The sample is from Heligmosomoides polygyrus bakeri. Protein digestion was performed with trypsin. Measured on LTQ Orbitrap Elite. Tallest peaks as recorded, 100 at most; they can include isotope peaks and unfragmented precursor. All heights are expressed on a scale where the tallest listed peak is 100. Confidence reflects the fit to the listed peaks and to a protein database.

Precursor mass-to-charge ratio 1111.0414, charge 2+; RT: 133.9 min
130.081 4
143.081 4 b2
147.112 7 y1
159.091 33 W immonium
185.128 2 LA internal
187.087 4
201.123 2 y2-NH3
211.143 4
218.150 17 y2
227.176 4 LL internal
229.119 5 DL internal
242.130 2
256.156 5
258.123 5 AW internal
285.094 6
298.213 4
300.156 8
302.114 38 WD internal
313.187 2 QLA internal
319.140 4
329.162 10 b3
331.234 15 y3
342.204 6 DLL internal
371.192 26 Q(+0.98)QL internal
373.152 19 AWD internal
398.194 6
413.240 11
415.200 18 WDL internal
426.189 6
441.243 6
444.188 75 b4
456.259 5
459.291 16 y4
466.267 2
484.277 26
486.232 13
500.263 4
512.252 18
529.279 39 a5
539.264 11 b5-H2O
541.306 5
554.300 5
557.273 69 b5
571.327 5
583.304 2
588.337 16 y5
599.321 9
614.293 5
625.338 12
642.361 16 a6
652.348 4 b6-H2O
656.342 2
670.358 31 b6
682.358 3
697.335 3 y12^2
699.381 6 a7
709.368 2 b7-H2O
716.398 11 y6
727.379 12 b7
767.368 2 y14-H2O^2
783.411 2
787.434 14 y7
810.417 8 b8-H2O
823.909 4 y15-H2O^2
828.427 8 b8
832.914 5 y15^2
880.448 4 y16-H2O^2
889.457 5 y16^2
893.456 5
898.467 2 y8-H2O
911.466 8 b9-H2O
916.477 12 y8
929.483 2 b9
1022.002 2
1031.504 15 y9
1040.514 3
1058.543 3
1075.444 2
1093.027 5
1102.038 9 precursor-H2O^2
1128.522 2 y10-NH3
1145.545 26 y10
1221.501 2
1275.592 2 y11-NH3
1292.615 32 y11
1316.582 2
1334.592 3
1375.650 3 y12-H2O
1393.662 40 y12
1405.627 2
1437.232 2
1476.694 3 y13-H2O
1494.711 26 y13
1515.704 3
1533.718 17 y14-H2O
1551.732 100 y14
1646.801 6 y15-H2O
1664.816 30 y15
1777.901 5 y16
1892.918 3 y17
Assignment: AAWDLLGTTFNDEAQQ(+0.98)QLAK
Probability correct: 0.95
Next best: none in contention
PTMs: deamidation on Q16 | Precursor error: -0.7 ppm | Source protein: GLOBIN domain-containing protein (HPBE_LOCUS21819, A0A183GH14) | Protein positions: 154-173 | Organism: Heligmosomoides polygyrus | Neutral mass: 2220.068 Da